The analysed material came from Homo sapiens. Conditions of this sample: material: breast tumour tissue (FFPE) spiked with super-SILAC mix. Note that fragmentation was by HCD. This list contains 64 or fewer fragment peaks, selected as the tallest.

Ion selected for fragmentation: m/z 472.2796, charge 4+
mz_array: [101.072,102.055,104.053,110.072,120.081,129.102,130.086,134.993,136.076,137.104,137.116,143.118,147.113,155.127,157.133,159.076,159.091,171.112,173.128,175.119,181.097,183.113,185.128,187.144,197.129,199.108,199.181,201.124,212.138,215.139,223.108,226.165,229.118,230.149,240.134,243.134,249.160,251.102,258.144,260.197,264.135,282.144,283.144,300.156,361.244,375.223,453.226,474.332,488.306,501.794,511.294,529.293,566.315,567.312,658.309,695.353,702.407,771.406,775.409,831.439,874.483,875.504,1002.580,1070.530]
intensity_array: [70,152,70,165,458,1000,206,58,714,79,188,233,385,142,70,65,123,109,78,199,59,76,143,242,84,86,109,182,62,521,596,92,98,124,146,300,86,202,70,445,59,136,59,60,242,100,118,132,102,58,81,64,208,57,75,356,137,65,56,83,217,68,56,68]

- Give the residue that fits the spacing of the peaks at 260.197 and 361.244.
  The interval measures 101.047 and matches threonine (T), residue mass 101.048.

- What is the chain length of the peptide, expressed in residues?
  17 residues in total.

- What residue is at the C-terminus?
  Lysine, K.

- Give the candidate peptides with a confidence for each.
  TKPTTIIEKN(deam)GDILTLK
Match confidence: high, 99%

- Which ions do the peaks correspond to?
  y(1)-H2O = 129.102, y(2) = 260.197, y(1) = 147.113, y(3) = 361.244, y(8) = 874.483, y(10)++ = 566.315, y(1)-NH3 = 130.086, immonium E = 102.055, PTT-H2O internal = 282.144, y(4) = 474.332, b(2) = 230.149, b(5) = 529.293, b(2)-H2O = 212.138, PTT internal = 300.156, y(9)++ = 501.794, y(9) = 1002.580

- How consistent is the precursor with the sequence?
  The mass error is +6.4 ppm, as the calculated m/z is 472.2766.

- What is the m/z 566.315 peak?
  m/z 566.315, ion y(10)++, the last 10 residues (EKNGDILTLK), charge 2+.